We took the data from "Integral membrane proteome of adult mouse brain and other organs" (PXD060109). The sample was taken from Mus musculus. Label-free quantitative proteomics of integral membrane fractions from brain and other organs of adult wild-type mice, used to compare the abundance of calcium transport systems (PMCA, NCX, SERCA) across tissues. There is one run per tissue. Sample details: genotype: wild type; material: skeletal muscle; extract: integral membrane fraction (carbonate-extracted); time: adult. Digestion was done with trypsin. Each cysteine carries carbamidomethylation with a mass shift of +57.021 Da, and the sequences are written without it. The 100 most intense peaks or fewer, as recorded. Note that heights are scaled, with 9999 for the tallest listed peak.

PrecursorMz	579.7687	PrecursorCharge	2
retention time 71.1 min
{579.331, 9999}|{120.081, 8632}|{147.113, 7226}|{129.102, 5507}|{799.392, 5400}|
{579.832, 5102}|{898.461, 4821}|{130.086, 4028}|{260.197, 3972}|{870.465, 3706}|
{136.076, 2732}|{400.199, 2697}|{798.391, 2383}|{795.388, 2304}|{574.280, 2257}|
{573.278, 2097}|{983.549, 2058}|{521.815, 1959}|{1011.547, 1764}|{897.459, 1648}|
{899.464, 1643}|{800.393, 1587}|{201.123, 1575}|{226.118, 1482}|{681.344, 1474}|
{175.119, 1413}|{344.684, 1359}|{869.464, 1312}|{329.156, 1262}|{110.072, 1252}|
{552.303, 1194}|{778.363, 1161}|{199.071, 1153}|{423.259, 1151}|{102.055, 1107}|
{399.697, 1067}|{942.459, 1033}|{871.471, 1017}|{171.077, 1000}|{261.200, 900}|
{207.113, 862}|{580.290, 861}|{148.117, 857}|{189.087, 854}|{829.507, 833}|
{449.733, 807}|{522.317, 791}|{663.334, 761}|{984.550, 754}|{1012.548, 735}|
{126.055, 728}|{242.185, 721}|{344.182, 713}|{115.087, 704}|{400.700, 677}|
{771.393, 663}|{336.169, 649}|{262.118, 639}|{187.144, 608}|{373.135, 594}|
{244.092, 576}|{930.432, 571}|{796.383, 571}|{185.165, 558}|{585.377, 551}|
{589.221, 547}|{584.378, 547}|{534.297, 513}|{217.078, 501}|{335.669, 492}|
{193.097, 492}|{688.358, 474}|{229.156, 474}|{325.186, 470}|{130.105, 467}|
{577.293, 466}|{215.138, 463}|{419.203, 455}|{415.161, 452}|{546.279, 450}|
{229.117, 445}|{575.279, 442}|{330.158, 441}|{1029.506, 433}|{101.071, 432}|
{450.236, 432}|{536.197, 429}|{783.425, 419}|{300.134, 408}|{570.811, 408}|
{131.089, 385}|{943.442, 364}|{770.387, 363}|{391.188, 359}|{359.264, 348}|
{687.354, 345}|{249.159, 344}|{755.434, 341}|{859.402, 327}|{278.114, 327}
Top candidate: ESFNEEYLK
Match confidence: 99%
PTMs: none
Monoisotopic mass: 1157.5241 Da
Cleavages seen: 7 of 8
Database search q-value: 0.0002
Neutral mass: 1157.523 Da
Order not fixed by the main ion series: E1-S2
Annotated peaks: 102.055 = a1; 120.081 = immonium F; 129.102 = y1-H2O; 130.086 = y1-NH3; 130.105 = y1-H2O iso1; 131.089 = y1-NH3 iso1; 136.076 = immonium Y; 147.113 = y1; 148.117 = y1 iso1; 189.087 = a2; 199.071 = b2-H2O; 217.078 = b2; 242.185 = y2-H2O; 260.197 = y2; 261.200 = y2 iso1; 373.135 = int NEE; 423.259 = y3; 534.297 = y4-H2O; 536.197 = int NEEY; 552.303 = y4; 589.221 = b5-H2O; 663.334 = y5-H2O; 681.344 = y5; 778.363 = y6-NH3; 795.388 = y6; 942.459 = y7